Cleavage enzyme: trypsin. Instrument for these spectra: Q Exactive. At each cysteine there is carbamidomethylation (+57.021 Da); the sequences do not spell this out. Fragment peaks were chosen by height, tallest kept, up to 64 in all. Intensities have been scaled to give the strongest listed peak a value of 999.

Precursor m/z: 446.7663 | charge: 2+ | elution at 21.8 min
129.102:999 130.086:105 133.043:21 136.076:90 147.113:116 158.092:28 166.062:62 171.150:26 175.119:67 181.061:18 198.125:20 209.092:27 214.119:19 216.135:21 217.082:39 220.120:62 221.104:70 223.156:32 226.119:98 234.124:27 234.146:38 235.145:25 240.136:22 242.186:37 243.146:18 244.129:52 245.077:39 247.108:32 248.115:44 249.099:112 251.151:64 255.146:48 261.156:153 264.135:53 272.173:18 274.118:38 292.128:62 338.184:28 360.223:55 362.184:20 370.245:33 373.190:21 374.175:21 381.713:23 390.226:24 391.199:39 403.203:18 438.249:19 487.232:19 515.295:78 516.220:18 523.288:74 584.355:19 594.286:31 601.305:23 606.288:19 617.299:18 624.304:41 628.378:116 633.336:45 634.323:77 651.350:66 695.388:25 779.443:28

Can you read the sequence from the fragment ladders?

A precursor at m/z 446.7663 with charge 2+ means a neutral mass of 891.518 Da.

y ladder, starting at 19.018 for water plus a proton, read from the C-terminus:
y1 147.113: +128.095 = K
y2 261.156: +114.043 = N
y3 360.223: +99.067 = V
y4 523.288: +163.065 = Y
y5 651.350: +128.062 = Q
y6 779.443: +128.093 = K
Spacing between the final y ion and MH+: 113.08 = L/I

The b ladder begins at 1.007 (a proton) and is read from the N-terminus:
b2 242.186: +241.179 = a gap (could be K + L/I, in either order)
b3 370.245: +128.059 = Q

The matching peptide is LKQYVNK; 891.518 Da is its calculated mass. Note that the steps do not separate L from I.

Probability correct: 0.99
Annotation: y_1 = 147.113, y_2 = 261.156, y_3 = 360.223, y_4 = 523.288, y_5 = 651.350, y_6 = 779.443, y_6++ = 390.226, b_2 = 242.186, b_3 = 370.245, y_1-H2O = 129.102, y_1-NH3 = 130.086, y_2-H2O = 243.146, y_2-NH3 = 244.129, y_5-NH3 = 634.323, y_6-NH3++ = 381.713, b_4-H2O = 515.295, p-NH3++ = 438.249, int. QYV = 391.199, immonium Y = 136.076